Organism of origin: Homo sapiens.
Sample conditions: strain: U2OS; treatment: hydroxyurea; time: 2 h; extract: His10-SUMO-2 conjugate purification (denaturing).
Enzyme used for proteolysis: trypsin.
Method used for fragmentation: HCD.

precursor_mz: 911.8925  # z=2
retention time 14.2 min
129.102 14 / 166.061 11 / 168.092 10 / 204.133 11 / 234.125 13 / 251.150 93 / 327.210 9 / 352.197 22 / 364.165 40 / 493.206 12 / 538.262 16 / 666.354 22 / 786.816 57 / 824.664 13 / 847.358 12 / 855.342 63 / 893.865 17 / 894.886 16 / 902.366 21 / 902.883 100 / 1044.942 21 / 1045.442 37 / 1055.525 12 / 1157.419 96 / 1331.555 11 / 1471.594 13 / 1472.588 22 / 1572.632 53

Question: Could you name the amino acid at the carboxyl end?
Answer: Lysine [K].

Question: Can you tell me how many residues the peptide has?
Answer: 15 residues long.

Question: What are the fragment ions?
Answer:
| m/z | ion |
|---|---|
| 129.102 | y1-H2O |
| 204.133 | y2 |
| 251.150 | b2 |
| 352.197 | b3 |
| 364.165 | y3 |
| 493.206 | y4 |
| 538.262 | b5 |
| 666.354 | b6 |
| 786.816 | y13++ |
| 855.342 | y14++ |
| 902.883 | p-H2O++ |
| 1055.525 | b9 |
| 1157.419 | y9 |
| 1471.594 | y12 |
| 1472.588 | y12 M+1 |
| 1572.632 | y13 |

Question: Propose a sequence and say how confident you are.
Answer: IHTGEKPYEC[+57.0215]DEC[+57.0215]GK
Posterior probability: 0.90
Other possibilities: none in contention